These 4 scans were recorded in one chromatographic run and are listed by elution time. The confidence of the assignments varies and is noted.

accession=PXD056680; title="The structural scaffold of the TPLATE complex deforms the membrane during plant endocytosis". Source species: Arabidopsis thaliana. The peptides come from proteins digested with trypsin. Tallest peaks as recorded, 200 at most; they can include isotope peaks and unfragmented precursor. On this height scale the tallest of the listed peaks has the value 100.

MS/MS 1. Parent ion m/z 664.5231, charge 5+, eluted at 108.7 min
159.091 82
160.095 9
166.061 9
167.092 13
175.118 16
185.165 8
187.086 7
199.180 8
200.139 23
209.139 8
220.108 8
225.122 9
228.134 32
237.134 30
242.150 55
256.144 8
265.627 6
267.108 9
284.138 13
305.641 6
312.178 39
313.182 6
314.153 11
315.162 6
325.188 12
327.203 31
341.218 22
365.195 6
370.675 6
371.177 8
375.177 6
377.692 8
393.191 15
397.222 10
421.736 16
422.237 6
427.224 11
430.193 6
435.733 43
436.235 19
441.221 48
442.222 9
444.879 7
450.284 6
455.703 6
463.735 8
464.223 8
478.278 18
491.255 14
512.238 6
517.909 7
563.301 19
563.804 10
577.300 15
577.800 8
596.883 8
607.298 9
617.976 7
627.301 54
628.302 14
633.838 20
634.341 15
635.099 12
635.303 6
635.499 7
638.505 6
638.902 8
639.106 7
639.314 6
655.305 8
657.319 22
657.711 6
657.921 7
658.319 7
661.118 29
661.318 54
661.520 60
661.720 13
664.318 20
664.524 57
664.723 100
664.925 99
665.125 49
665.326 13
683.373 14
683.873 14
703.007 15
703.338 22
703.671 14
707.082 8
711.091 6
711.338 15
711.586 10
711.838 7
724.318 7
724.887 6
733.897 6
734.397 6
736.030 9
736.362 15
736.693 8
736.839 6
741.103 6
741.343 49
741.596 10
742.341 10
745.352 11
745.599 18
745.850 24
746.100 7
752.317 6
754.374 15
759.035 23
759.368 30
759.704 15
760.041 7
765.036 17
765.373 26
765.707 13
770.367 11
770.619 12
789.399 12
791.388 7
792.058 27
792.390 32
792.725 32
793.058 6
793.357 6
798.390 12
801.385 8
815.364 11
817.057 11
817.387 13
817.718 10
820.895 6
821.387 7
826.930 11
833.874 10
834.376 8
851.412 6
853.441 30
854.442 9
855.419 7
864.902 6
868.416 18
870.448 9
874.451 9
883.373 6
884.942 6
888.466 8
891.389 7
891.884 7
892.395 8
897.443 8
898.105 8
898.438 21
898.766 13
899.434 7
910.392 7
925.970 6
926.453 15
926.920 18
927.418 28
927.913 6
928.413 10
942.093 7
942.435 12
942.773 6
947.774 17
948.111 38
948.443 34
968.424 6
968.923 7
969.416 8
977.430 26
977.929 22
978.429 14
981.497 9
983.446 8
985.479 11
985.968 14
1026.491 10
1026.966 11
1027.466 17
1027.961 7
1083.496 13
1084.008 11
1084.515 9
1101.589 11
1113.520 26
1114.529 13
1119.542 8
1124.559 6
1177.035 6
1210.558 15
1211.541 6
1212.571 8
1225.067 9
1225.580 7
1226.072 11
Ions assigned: 664.723 [prec^5 M+1] | 664.925 [prec^5 M+2] | 159.091 [immonium W] | 661.520 [prec-NH3^5 M+2] | 664.524 [prec^5] | 242.150 [b(2)] | 661.318 [prec-NH3^5 M+1] | 627.301 [y(4)] | 665.125 [prec^5 M+3] | 741.343 [y(5)] | 441.221 [y(3)] | 435.733 [b(7)^2] | 312.178 [y(2)] | 948.111 [y(23)^3 M+1] | 948.443 [y(23)^3 M+2] | 228.134 [int QV] | 853.441 [b(7)-NH3] | 237.134 [int VH] | 661.118 [prec-NH3^5] | 927.418 [y(6)] | 1113.520 [y(8)] | 977.430 [y(16)^2] | 765.373 [b(20)^3 M+1] | 200.139 [int QV-CO] | 703.338 [b(18)^3 M+1] | 341.218 [b(3)] | 657.319 [b(17)^3] | 977.929 [y(16)^2 M+1] | 898.438 [b(23)^3 M+1] | 633.838 [b(10)^2] | 436.235 [b(7)^2 M+1] | 478.278 [b(4)] | 926.920 [y(15)^2] | 1027.466 [y(17)^2 M+1] | 765.036 [b(20)^3] | 947.774 [y(23)^3] | 175.118 [y(1)] | 736.362 [b(19)^3 M+1] | 703.007 [b(18)^3] | 393.191 [int PTH[Carbamidomethyl]] | 577.300 [b(9)^2] | 634.341 [b(10)^2 M+1] | 683.873 [b(11)^2 M+1] | 978.429 [y(16)^2 M+2] | 683.373 [b(11)^2] | 703.671 [b(18)^3 M+2] | 628.302 [y(4) M+1] | 817.387 [y(20)^3 M+1] | 1083.496 [y(18)^2] | 1114.529 [y(8) M+1] | 765.707 [b(20)^3 M+2] | 661.720 [prec-NH3^5 M+3] | 284.138 [int PW] | 898.766 [b(23)^3 M+2] | 789.399 [int PTH[Carbamidomethyl]PWL] | 314.153 [y(4)^2] | 826.930 [b(14)^2] | 985.479 [b(17)^2] | 1026.966 [y(17)^2] | 817.057 [y(20)^3] | 427.224 [b(7)-NH3^2] | 817.718 [y(20)^3 M+2] | 928.413 [y(6) M+1] | 1026.491 [y(7)] | 397.222 [int PWL] | 742.341 [y(5) M+1] | 833.874 [y(13)^2] | 854.442 [b(7)-NH3 M+1] | 736.030 [b(19)^3] | 1225.067 [y(20)^2] | 267.108 [int EH] | 225.122 [b(2)-NH3] | 160.095 [immonium W M+1] | 870.448 [b(7)] | 442.222 [y(3) M+1] | 209.139 [int VH-CO] | 898.105 [b(23)^3] | 1212.571 [y(9)] | 577.800 [b(9)^2 M+1] | 834.376 [y(13)^2 M+1] | 736.693 [b(19)^3 M+2] | 371.177 [y(5)^2] | 256.144 [int PW-CO] | 464.223 [y(6)^2] | 968.923 [y(16)-NH3^2] | 517.909 [y(12)^3] | 891.389 [y(14)^2] | 910.392 [y(6)-NH3] | 1027.961 [y(17)^2 M+2] | 891.884 [y(14)^2 M+1] | 724.318 [y(5)-NH3] | 313.182 [y(2) M+1] | 455.703 [y(6)-NH3^2] | 305.641 [y(4)-NH3^2] | 724.887 [b(12)-H2O^2] | 365.195 [int QVH] | 375.177 [int PTH[Carbamidomethyl]-H2O] | 450.284 [a(4)] | 734.397 [b(12)^2 M+1] | 968.424 [y(16)-H2O^2] | 733.897 [b(12)^2]
Candidates, best first:
- IQVHPTH[Carbamidomethyl]PWLVTADDSDHVSVWNWEHR - 0.70
Observed mass: 3317.579 Da

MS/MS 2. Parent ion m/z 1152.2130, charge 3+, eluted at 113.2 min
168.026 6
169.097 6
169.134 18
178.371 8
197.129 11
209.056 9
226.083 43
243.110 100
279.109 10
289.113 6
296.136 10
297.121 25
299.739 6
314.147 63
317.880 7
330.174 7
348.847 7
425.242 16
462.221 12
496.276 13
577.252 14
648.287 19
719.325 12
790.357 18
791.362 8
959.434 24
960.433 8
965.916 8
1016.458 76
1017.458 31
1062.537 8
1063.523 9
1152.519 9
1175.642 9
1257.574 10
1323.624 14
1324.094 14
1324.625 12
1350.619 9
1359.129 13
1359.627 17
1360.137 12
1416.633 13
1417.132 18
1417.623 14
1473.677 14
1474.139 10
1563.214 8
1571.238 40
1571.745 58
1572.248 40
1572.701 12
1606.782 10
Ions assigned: 243.110 [b(2)] | 1016.458 [y(9)] | 314.147 [b(3)] | 1571.745 [y(30)^2 M+1] | 226.083 [b(2)-NH3] | 1571.238 [y(30)^2] | 1572.248 [y(30)^2 M+2] | 1017.458 [y(9) M+1] | 297.121 [b(3)-NH3] | 648.287 [y(5)] | 169.134 [int PV-CO] | 790.357 [y(7)] | 1417.132 [y(27)^2 M+1] | 1359.627 [y(26)^2 M+1] | 425.242 [int PVLD] | 1323.624 [y(25)^2] | 577.252 [y(4)] | 1417.623 [y(27)^2 M+2] | 496.276 [int PVLDA] | 1416.633 [y(27)^2] | 1359.129 [y(26)^2] | 1360.137 [y(26)^2 M+2] | 462.221 [y(3)] | 719.325 [y(6)] | 197.129 [int PV] | 1606.782 [y(31)^2] | 296.136 [b(3)-H2O] | 1350.619 [y(26)-NH3^2] | 791.362 [y(7) M+1] | 169.097 [int AP]
Candidates, best first:
- NQAPVLDAPFANHLGNGYSASSNLPEAAADE[Carbamidomethyl]EK - 0.20
- NQAPVLDAPFANHLGNGYSASSNLPEAAADEE[Carbamidomethyl]K - 0.20
The fragments leave the site open.
Observed mass: 3453.617 Da

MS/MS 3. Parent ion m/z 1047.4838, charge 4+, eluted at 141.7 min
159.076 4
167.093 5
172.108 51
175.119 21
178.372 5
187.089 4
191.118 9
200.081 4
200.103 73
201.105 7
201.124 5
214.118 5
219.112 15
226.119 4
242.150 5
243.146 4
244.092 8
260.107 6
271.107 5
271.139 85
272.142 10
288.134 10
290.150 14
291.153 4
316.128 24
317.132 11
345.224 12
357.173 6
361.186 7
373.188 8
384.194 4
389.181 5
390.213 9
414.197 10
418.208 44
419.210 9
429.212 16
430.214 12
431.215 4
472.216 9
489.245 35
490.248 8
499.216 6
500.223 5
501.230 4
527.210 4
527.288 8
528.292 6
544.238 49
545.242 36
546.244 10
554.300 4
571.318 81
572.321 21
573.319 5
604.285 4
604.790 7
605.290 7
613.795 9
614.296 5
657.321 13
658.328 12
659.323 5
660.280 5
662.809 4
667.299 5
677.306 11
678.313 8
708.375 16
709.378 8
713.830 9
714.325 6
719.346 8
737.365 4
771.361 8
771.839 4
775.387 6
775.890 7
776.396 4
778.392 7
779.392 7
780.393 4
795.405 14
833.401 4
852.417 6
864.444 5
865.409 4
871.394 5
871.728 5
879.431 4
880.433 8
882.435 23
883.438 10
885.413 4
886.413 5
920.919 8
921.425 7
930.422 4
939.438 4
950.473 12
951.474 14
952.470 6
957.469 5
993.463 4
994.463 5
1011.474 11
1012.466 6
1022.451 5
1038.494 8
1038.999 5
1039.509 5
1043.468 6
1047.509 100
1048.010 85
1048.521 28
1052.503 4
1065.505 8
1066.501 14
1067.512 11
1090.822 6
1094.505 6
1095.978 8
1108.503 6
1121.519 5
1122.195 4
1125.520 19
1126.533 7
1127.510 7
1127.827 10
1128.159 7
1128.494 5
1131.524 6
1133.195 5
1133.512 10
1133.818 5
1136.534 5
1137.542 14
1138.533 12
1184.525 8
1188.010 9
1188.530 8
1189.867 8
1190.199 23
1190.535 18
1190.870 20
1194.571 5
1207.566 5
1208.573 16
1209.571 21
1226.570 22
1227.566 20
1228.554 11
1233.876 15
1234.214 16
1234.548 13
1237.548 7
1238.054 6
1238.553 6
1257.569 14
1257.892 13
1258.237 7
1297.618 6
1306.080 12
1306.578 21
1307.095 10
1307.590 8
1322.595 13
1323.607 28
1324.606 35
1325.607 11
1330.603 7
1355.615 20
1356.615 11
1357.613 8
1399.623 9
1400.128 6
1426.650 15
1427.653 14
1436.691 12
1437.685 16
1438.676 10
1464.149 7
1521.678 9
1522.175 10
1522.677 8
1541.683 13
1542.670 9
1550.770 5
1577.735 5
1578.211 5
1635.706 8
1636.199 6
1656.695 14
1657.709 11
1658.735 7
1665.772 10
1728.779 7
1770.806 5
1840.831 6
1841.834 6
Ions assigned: 271.139 [b(3)] | 571.318 [y(5)] | 200.103 [b(2)] | 172.108 [a(2)] | 418.208 [b(4)] | 489.245 [b(5)] | 1323.607 [b(25)^2] | 882.435 [y(8)] | 1190.199 [y(33)^3 M+1] | 1226.570 [y(11)] | 175.119 [y(1)] | 572.321 [y(5) M+1] | 1306.578 [y(24)^2 M+1] | 1209.571 [y(11)-H2O M+1] | 1190.870 [y(33)^3 M+3] | 1227.566 [y(11) M+1] | 1355.615 [y(12)] | 1125.520 [y(10)] | 1190.535 [y(33)^3 M+2] | 1208.573 [y(11)-H2O] | 708.375 [y(6)] | 219.112 [int AF] | 1426.650 [y(13)] | 290.150 [int AAF] | 795.405 [y(7)] | 1656.695 [y(15)] | 1257.569 [b(24)-NH3^2] | 1427.653 [y(13) M+1] | 1541.683 [y(14)] | 430.214 [int MGLQ] | 1306.080 [y(24)^2] | 345.224 [y(3)] | 1011.474 [y(9)] | 1356.615 [y(12) M+1] | 1657.709 [y(15) M+1] | 1228.554 [y(23)-H2O^2] | 677.306 [b(7)] | 883.438 [y(8) M+1] | 414.197 [int GLQD] | 272.142 [b(3) M+1] | 390.213 [a(4)] | 1188.010 [y(22)^2] | 613.795 [y(11)^2] | 419.210 [b(4) M+1] | 713.830 [y(13)^2] | 191.118 [int AF-CO] | 1189.867 [y(33)^3] | 373.188 [int AMGL] | 709.378 [y(6) M+1] | 490.248 [b(5) M+1] | 920.919 [y(17)^2] | 1357.613 [y(12) M+2] | 244.092 [int QD] | 678.313 [b(7) M+1] | 605.290 [y(11)-H2O^2 M+1] | 604.790 [y(11)-H2O^2] | 921.425 [y(17)^2 M+1] | 1126.533 [y(10) M+1] | 1237.548 [y(23)^2] | 201.105 [b(2) M+1] | 361.186 [int AAFA] | 778.392 [y(7)-NH3] | 779.392 [y(7)-NH3 M+1] | 260.107 [int AMG] | 1840.831 [y(17)] | 357.173 [int LQD] | 1238.054 [y(23)^2 M+1] | 1238.553 [y(23)^2 M+2] | 1841.834 [y(17) M+1] | 1108.503 [y(10)-NH3] | 864.444 [y(8)-H2O] | 214.118 [int VN] | 614.296 [y(11)^2 M+1] | 573.319 [y(5) M+2] | 994.463 [y(9)-NH3] | 242.150 [int LQ] | 243.146 [a(3)] | 780.393 [y(7)-NH3 M+2] | 865.409 [y(8)-NH3] | 993.463 [y(9)-H2O] | 431.215 [int MGLQ M+1] | 554.300 [y(5)-NH3] | 291.153 [int AAF M+1]
Candidates, best first:
- [Carbamidomethyl]-AAAFAMGLQDIDESVHVNAFSDALDDAETNESSHPEGIR - 0.40
Observed mass: 4185.906 Da

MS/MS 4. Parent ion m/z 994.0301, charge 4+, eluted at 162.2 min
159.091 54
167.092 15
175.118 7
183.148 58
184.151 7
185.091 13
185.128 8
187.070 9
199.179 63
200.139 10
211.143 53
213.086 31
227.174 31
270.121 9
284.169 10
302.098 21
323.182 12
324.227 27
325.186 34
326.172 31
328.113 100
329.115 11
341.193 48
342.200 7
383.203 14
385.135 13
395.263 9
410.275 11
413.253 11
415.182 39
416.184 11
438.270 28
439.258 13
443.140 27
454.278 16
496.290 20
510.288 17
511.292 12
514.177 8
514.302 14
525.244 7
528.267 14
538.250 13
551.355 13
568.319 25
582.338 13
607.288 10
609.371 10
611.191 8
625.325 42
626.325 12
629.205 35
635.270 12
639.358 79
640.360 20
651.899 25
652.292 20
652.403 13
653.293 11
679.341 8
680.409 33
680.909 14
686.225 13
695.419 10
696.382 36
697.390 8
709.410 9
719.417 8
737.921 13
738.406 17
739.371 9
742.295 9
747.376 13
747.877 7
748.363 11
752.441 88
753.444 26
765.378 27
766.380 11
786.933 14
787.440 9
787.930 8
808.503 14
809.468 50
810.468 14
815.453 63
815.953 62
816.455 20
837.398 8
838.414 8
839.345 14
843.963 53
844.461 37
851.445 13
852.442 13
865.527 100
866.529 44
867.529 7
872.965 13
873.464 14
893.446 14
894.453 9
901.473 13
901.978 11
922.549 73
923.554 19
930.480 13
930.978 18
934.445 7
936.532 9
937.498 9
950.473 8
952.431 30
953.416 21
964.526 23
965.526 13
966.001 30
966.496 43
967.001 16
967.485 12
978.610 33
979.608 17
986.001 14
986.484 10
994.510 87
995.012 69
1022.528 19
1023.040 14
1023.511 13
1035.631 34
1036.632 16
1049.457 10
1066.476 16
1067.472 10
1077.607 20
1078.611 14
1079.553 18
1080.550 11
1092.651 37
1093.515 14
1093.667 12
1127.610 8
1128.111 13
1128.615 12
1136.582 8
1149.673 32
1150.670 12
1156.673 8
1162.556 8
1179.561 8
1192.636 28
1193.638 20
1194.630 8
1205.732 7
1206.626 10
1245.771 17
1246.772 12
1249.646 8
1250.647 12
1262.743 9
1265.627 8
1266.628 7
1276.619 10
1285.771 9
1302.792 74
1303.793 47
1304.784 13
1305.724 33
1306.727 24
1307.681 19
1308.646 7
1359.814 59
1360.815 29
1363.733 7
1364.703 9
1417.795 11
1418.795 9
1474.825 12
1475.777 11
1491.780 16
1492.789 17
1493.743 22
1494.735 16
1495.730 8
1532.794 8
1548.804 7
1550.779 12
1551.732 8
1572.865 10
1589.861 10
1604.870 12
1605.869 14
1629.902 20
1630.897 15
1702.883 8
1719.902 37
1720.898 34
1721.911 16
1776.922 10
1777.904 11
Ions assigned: 328.113 [int DDP] | 865.527 [y(7)] | 752.441 [y(6)] | 639.358 [y(5)] | 1302.792 [y(11)] | 199.179 [a(2)] | 815.453 [y(14)^2] | 815.953 [y(14)^2 M+1] | 183.148 [int PL-CO] | 159.091 [immonium W] | 211.143 [int PL] | 341.193 [y(2)] | 1303.793 [y(11) M+1] | 866.529 [y(7) M+1] | 966.496 [y(17)^2 M+1] | 415.182 [int DLEG] | 1719.902 [b(15)] | 1092.651 [y(9)] | 325.186 [int PLN] | 1720.898 [b(15) M+1] | 680.409 [b(6)-H2O] | 978.610 [y(8)] | 1305.724 [b(11)] | 326.172 [int LDP] | 227.174 [b(2)] | 213.086 [int DP] | 966.001 [y(17)^2] | 438.270 [int PLNI] | 1192.636 [b(10)] | 443.140 [int DDPD] | 324.227 [int PLL] | 753.444 [y(6) M+1] | 568.319 [y(4)] | 651.899 [y(11)^2] | 1306.727 [b(11) M+1] | 964.526 [b(8)] | 302.098 [int ADD] | 640.360 [y(5) M+1] | 1077.607 [b(9)] | 816.455 [y(14)^2 M+2] | 652.292 [int PDDPLN] | 1629.902 [y(14)] | 1193.638 [b(10) M+1] | 496.290 [b(4)-H2O] | 930.978 [y(16)^2 M+1] | 979.608 [y(8) M+1] | 1492.789 [b(13) M+1] | 967.001 [y(17)^2 M+2] | 1491.780 [b(13)] | 1721.911 [b(15) M+2] | 454.278 [y(3)] | 1630.897 [y(14) M+1] | 1078.611 [b(9) M+1] | 514.302 [b(4)] | 1605.869 [b(14) M+1] | 873.464 [y(15)^2 M+1] | 538.250 [int PDDPL] | 652.403 [y(11)^2 M+1] | 1128.111 [y(20)^2 M+1] | 872.965 [y(15)^2] | 439.258 [int LDPL] | 185.091 [int DP-CO] | 551.355 [int PLNII] | 930.480 [y(16)^2] | 851.445 [b(15)-H2O^2] | 965.526 [b(8) M+1] | 323.182 [y(2)-H2O] | 1604.870 [b(14)] | 1128.615 [y(20)^2 M+2] | 413.253 [b(3)] | 329.115 [int DDP M+1] | 653.293 [int PDDPLN M+1] | 416.184 [int DLEG M+1] | 609.371 [b(5)-H2O] | 395.263 [int PLLA] | 187.070 [int EG] | 709.410 [y(12)^2] | 1285.771 [y(11)-NH3] | 936.532 [a(8)] | 1127.610 [y(20)^2] | 1249.646 [y(33)^3] | 185.128 [int IA] | 342.200 [int IDL] | 867.529 [y(7) M+2] | 184.151 [int PL-CO M+1] | 1205.732 [y(10)]
Candidates, best first:
- LIWTIAEHIDLEGLDPLLADDPDDPLNIIIANIH[Carbamidomethyl]K - 0.75
Observed mass: 3972.091 Da